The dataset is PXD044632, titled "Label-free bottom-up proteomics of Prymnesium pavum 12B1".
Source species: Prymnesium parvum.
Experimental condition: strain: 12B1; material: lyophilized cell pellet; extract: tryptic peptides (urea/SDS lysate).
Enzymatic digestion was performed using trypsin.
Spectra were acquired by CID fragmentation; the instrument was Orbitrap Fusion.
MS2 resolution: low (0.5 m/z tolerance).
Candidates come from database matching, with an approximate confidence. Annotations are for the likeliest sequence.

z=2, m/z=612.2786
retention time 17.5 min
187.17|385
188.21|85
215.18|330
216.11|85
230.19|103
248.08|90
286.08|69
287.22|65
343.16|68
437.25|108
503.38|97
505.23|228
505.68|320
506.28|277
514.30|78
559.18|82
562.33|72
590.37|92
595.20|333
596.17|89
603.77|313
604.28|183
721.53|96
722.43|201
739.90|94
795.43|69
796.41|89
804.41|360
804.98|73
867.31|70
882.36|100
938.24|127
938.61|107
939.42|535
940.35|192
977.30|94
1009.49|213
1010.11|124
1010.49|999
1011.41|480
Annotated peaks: 248.08 y2 | 505.23 y4 | 721.53 y6 | 938.24 y8 | 1009.49 y9 | 215.18 b2 | 286.08 b3 | 343.16 b4 | 503.38 b5 | 590.37 b6 | 230.19 y2-H2O | 187.17 a2 | 603.77 parent-H2O^2
Peptide: TLAGC[Carbamidomethyl]SEQETK - very strong
Chemical formula: C48H82N14O21S
Theoretical neutral mass: 1222.5500 Da
Precursor error: -6.0 ppm
Share of listed intensity explained: 29%
Taxon: Prymnesium parvum
Observed mass: 1222.543 Da
Order not shown by the fragments: T1-L2, Q8-E9, T10-K11